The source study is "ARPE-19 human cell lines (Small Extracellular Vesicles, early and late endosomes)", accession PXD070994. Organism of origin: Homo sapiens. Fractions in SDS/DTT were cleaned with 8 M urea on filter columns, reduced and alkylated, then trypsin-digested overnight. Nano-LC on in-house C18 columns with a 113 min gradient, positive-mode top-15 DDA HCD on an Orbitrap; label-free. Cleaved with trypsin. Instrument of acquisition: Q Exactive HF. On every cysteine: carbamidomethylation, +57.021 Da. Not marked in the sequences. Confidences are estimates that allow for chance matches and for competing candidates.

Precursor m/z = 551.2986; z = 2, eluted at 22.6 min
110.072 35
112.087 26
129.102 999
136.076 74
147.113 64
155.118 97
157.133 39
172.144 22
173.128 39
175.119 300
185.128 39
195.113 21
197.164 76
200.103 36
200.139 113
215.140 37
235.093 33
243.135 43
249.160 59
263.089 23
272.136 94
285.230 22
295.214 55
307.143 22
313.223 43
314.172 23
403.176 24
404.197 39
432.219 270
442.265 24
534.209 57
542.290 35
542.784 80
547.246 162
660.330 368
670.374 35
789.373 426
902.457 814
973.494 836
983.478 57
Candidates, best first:
1. KALELDQER - 99%
Elemental formula: C46H80N14O17
Monoisotopic mass: 1100.5826 Da
Cleavages seen: 7 of 8
Protein match: Radixin (RDX, P35241)
Position in protein: 371-379
Residues whose order the peaks leave open: Q7-E8
Ion assignments: 973.494: y(8), 902.457: y(7), 789.373: y(6), 660.330: y(5), 175.119: y(1), 432.219: y(3), 547.246: y(4), 200.139: b(2), 542.784: precursor-NH3++, 295.214: b(3)-H2O, 313.223: b(3), 243.135: int. LE, 157.133: int. AL-CO, 185.128: int. AL, 215.140: int. LE-CO, 542.290: precursor-H2O++, 670.374: b(6), 112.087: immonium R-NH3, 442.265: b(4), 314.172: int. ALE, 285.230: a(3), 172.144: a(2)